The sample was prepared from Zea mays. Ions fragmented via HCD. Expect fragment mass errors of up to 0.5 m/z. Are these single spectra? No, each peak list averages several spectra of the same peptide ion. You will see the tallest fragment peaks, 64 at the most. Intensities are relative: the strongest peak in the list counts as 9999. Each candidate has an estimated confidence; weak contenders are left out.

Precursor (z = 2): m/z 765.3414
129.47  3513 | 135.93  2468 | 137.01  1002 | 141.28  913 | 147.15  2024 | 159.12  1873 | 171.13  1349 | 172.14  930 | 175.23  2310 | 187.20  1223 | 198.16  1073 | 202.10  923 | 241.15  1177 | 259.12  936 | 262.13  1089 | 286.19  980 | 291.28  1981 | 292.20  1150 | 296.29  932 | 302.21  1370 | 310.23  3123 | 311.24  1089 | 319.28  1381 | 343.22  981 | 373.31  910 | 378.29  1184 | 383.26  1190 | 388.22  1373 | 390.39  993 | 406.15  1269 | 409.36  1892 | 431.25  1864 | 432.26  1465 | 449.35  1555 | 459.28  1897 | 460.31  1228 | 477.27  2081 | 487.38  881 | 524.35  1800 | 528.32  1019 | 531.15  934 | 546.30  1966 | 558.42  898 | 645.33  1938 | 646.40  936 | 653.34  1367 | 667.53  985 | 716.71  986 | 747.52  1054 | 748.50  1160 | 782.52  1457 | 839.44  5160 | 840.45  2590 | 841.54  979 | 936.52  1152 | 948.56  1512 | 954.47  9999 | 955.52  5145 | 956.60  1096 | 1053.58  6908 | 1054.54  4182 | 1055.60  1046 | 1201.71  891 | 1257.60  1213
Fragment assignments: 147.15 (y1+ +K), 310.23 (y2+ +Y), 409.36 (y3+ +V), 524.35 (y4+ +D), 653.34 (y5+ +E), 782.52 (y6+ +E), 839.44 (y7+ +G), 954.47 (y8+ +D), 1053.58 (y9+ +V), 1257.60 (y11+ +GF), 159.12 (b2+ +AS), 477.27 (b6+), 748.50 (b9+ +VDG), 198.16 (b3-H2O+), 459.28 (b6-H2O+), 558.42 (b7-H2O+), 302.21 (a5+), 449.35 (a6+), 840.45 (y7+ M+1), 955.52 (y8+ M+1), 1054.54 (y9+ M+1)
Top hit: ASGGGFVDGEEDVYK
How sure: 0.99
Runners-up: nothing close
PTMs: none
Elemental formula: C66H96N16O26
Share of listed intensity explained: 52%
Cleavages seen: 11 of 14